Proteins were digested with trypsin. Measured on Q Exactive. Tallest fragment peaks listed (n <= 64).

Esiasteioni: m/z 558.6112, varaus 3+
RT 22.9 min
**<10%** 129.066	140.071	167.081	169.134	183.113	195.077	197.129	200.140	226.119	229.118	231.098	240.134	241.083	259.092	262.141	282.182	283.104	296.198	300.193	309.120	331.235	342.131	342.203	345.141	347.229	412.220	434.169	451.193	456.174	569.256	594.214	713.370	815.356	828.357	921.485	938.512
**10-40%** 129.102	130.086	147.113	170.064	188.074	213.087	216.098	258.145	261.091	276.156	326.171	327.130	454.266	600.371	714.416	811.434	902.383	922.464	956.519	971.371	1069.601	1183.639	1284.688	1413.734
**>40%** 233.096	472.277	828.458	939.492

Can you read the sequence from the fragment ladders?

The precursor at m/z 558.6112 with charge 3+ has a neutral mass of 1672.812 Da.

y series from the C-terminal end, starting value H2O + H+ (19.018):
y1 147.113: +128.095 = K
y2 276.156: +129.043 = E
y4 472.277: +196.121 = a gap that could be P + V
y5 600.371: +128.094 = K
y6 714.416: +114.045 = N
y7 828.458: +114.042 = N
y8 956.519: +128.061 = Q
y9 1069.601: +113.082 = L/I
y10 1183.639: +114.038 = N
y11 1284.688: +101.049 = T
y12 1413.734: +129.046 = E
Step from the last y ion to MH+: 260.09 = a gap that could be E + M

Result: [260.09]ETNLQNNK[196.121]EK, incomplete where a mass is shown. Mass does not tell L from I, so L stands for either.

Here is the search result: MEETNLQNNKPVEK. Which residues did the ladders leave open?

260.09 Da is ME, whose residues add up to 260.083.
196.121 Da is PV, whose residues add up to 196.121.
Calculated mass 1672.809 Da; observed 1672.812 Da.

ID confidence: 0.99
Identified fragments: 147.113 -> y1 | 276.156 -> y2 | 472.277 -> y4 | 600.371 -> y5 | 714.416 -> y6 | 828.458 -> y7 | 956.519 -> y8 | 1069.601 -> y9 | 1183.639 -> y10 | 1284.688 -> y11 | 1413.734 -> y12 | 261.091 -> b2 | 129.102 -> y1-H2O | 130.086 -> y1-NH3 | 258.145 -> y2-H2O | 454.266 -> y4-H2O | 811.434 -> y7-NH3 | 938.512 -> y8-H2O | 939.492 -> y8-NH3 | 828.357 -> b7-H2O | 233.096 -> a2 | 169.134 -> internal PV-CO | 197.129 -> internal PV | 213.087 -> internal ET-H2O | 216.098 -> internal TN | 229.118 -> internal VE | 231.098 -> internal ET | 241.083 -> internal EE-H2O | 259.092 -> internal EE | 326.171 -> internal PVE | 327.130 -> internal ETN-H2O | 345.141 -> internal ETN